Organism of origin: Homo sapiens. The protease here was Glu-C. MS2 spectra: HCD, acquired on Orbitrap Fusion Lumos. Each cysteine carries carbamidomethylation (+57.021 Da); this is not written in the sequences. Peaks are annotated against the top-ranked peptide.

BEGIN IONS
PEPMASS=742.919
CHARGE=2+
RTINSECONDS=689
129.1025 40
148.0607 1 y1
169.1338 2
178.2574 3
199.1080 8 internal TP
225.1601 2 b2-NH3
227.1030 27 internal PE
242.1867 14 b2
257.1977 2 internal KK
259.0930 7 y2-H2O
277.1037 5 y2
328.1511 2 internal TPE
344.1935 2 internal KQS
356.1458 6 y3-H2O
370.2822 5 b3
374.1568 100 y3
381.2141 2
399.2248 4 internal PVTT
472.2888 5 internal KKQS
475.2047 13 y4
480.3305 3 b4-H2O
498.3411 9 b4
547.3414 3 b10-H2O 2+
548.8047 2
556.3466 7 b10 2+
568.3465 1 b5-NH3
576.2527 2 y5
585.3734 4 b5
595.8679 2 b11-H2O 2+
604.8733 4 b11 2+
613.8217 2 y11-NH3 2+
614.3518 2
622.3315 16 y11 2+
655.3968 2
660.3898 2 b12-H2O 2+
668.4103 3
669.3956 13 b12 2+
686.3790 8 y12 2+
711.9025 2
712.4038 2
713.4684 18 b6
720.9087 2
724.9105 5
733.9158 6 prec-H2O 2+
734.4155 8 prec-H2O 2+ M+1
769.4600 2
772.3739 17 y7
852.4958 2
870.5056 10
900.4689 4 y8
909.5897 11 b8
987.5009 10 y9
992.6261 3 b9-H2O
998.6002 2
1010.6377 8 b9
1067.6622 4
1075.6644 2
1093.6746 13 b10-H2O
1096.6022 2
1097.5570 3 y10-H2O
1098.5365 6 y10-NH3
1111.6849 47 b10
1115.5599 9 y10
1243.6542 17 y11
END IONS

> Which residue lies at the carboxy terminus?
Glutamate (E).

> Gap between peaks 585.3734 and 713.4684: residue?
Difference 128.0950, in line with lysine (K) (residue mass 128.0950).

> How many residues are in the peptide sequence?
It has 13 residues.

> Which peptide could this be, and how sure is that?
  LKKQSKPVTTPEE [near certain]

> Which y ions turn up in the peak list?
y1, y2, y3, y4, y5, y7, y8, y9, y10, y11 and y12.